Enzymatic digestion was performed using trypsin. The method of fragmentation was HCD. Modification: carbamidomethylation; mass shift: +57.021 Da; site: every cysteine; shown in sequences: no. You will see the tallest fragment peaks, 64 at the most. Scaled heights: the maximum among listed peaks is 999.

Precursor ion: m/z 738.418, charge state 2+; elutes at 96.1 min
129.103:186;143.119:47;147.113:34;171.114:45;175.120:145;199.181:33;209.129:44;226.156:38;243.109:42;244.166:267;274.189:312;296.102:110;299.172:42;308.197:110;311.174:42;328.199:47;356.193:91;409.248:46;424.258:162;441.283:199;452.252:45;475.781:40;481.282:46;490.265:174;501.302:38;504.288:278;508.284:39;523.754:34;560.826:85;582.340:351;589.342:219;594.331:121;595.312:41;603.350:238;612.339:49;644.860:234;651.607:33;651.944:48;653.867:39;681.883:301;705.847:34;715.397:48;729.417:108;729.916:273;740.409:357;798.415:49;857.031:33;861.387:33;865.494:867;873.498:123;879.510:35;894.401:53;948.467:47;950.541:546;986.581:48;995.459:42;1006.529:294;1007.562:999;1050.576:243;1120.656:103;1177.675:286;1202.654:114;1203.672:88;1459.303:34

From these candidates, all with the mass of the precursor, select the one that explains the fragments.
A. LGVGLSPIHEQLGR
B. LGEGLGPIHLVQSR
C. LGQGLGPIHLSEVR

Candidate C. Matches among the b and y ions: 3 for A, 3 for B and 20 for C.

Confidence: probable, 90%
Labelled peaks:
175.120  y1 +R
274.189  y2 +V
490.265  y4 +SE
603.350  y5 +L
740.409  y6 +H
950.541  y8 +PI
475.781  y8++
1007.562  y9 +G
504.288  y9++
1120.656  y10 +L
560.826  y10++
1177.675  y11 +G
589.342  y11++
681.883  y13++ +GQ
171.114  b2 +LG
299.172  b3 +Q
356.193  b4 +G
873.498  b9
986.581  b10 +L
1202.654  b12 +SE
644.860  y12-NH3++
452.252  b5-NH3
508.284  b6-H2O
143.119  a2
328.199  a4
729.417  prec-H2O++
729.916  prec-NH3++
243.109  internal-GQG